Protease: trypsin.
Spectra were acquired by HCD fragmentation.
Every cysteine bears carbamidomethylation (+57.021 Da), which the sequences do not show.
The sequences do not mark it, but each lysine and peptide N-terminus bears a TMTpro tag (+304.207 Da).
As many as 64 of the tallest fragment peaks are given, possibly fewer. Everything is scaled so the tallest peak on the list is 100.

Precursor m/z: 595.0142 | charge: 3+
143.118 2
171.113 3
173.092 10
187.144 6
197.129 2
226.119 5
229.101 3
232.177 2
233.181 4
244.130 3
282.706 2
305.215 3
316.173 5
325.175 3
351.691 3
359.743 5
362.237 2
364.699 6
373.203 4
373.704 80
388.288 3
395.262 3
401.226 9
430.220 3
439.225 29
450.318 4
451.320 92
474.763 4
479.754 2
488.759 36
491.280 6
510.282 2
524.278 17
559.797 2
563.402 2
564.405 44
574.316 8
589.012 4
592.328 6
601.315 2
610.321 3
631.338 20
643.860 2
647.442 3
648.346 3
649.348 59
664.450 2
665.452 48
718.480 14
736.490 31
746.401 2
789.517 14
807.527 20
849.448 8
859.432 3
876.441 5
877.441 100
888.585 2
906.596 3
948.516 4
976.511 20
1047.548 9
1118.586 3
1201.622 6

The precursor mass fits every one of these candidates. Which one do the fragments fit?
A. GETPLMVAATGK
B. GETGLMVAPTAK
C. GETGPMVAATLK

Best fit: C

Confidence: near certain
What each peak is:
VA-CO internal 143.12
VA internal 171.11
AT internal 173.09
AAT-H2O internal 226.12
PM internal 229.10
AAT internal 244.13
y2++ 282.71
whole tag 305.22
y4-H2O++ 359.74
b1 362.24
y5-H2O++ 395.26
y1 451.32
b2 491.28
y2 564.41
b3-H2O 574.32
precursor-H2O+++ 589.01
b3 592.33
b4-H2O 631.34
y3-H2O 647.44
b4 649.35
y3 665.45
y4-H2O 718.48
y4 736.49
b5 746.40
y5-H2O 789.52
y5 807.53
a6 849.45
b6-H2O 859.43
b6 877.44
y6-H2O 888.59
y6 906.60
a7 948.52
b7 976.51
b8 1047.55
b9 1118.59
b10-H2O 1201.62